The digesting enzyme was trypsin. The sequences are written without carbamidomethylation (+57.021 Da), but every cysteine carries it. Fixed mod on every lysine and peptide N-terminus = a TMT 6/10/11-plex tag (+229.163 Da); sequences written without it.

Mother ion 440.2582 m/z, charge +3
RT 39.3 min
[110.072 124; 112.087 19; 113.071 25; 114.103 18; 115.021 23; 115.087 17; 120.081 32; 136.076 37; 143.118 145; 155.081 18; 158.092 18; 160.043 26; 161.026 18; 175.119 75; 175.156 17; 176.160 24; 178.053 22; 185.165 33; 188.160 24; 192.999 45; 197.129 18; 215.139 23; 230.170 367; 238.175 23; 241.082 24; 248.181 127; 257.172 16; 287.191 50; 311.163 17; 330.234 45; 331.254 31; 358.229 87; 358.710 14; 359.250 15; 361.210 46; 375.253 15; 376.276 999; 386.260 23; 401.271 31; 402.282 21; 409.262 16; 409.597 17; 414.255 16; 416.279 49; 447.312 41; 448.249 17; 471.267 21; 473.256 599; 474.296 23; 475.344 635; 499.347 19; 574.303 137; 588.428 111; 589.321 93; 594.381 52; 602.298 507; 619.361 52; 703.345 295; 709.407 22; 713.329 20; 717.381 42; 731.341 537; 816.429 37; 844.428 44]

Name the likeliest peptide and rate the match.
GADEELVK (secure, 99%)

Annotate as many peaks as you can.
230.170 = cleaved tag; 238.175 = y2(2+); 287.191 = b1; 330.234 = a2; 358.229 = b2; 359.250 = y1-NH3; 376.276 = y1; 473.256 = b3; 475.344 = y2; 574.303 = a4; 588.428 = y3; 602.298 = b4; 703.345 = a5; 713.329 = b5-H2O; 731.341 = b5; 816.429 = a6; 844.428 = b6

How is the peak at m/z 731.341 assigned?
The peak at m/z 731.341 is assigned to b5, which represents the first 5 residues (GADEE), charge 1+.

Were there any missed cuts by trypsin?
Missed cleavages: none.